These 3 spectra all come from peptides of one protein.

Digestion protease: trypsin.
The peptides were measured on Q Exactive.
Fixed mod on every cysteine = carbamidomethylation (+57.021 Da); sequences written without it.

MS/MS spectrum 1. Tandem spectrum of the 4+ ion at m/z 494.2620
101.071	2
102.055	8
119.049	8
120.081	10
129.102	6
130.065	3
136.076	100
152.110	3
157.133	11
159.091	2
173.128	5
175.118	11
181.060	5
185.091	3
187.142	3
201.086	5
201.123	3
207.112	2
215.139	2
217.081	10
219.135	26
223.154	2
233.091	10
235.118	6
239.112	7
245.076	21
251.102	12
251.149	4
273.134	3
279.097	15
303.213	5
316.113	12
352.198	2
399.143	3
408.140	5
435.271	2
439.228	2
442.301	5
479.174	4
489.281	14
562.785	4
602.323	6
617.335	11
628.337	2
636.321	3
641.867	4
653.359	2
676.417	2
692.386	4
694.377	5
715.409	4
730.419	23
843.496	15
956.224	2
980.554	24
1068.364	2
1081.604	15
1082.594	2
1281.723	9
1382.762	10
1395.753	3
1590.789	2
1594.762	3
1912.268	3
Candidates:
1. YDEAITSLTHLLQADRK: 99%
Assigned peaks:
Y immonium	136.08
y8	980.55
y6	730.42
int. DE	245.08
y7	843.50
b2	279.10
y9	1081.60
y4	489.28
a2	251.10
int. DEA	316.11
y5	617.34
int. DE-CO	217.08
y12	1382.76
y11	1281.72
E immonium	102.06
int. TH	239.11
y1-H2O	129.10
b3	408.14
y2	303.21
int. EA	201.09
int. SL-CO	173.13
b4	479.17
int. HL	251.15
int. SL	201.12
int. IT-CO	187.14
y2 2+	152.11
int. LTH	352.20
int. SLTH	439.23
int. IT	215.14
int. HL-CO	223.15
Q immonium	101.07

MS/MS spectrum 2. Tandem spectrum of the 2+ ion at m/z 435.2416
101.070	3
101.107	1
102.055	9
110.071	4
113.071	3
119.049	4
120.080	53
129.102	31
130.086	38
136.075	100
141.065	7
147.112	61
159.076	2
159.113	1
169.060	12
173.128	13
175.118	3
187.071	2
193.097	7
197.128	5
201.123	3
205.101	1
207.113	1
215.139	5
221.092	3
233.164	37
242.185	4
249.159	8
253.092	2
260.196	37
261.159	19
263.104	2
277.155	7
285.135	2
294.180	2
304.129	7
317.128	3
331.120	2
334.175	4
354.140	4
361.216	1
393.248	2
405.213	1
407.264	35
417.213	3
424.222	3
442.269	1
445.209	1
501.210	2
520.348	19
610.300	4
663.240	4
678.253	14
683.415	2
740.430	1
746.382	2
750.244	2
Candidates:
1. EGYLFLK: 99%
Assigned peaks:
Y immonium	136.08
y1	147.11
F immonium	120.08
y1-NH3	130.09
int. LF-CO	233.16
y2	260.20
y3	407.26
y1-H2O	129.10
y4	520.35
int. LF	261.16
b2-H2O	169.06
a1	102.06
int. YL-CO	249.16
int. YL	277.16
int. GY-CO	193.10
int. GYL	334.18
y2-H2O	242.19
int. GY	221.09
int. YLF	424.22
a2	159.08
y5	683.42
b2	187.07
b4-H2O	445.21
y6	740.43
K immonium	101.11

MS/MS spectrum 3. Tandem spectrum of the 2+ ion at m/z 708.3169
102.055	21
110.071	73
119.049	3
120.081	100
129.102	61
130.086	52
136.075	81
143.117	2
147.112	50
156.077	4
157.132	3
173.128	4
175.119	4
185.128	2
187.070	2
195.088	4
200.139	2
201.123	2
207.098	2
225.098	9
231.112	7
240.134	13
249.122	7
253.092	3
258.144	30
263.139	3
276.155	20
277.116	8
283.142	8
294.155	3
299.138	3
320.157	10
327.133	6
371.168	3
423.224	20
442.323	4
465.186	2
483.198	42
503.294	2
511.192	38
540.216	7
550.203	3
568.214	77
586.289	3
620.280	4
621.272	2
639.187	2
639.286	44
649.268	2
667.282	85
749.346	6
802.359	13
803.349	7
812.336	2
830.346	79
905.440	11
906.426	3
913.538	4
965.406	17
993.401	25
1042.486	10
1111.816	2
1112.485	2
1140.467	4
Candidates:
1. [-17.0265]-QFDHGVYYFEK: 99%
Assigned peaks:
F immonium	120.08
b6	667.28
Y immonium	136.08
b7	830.35
b5	568.21
H immonium	110.07
y1-H2O	129.10
y1-NH3	130.09
y1	147.11
a6	639.29
a4	483.20
b4	511.19
y2-H2O	258.14
b8	993.40
E immonium	102.06
y3	423.22
y2	276.16
a8	965.41
y7	905.44
y8	1042.49
int. GVY	320.16
int. DH-CO	225.10
int. FE	277.12
int. FE-CO	249.12
a2	231.11
a5	540.22
y5	749.35
int. YY	327.13
int. HG	195.09
b9	1140.47
int. HGV	294.16
int. DH	253.09
int. YY-CO	299.14
int. VY	263.14
b5-H2O	550.20
y4	586.29
b6-H2O	649.27
b7-H2O	812.34
a9	1112.49

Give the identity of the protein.
Tetratricopeptide repeat protein (HMPREF9195_00105, A0AA87NNY9, Treponema medium).

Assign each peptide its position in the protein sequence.
EGYLFLK (42-48), QFDHGVYYFEK (223-233), YDEAITSLTHLLQADRK (325-341).

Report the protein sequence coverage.
The covered part amounts to 35 of 388 residues (9%).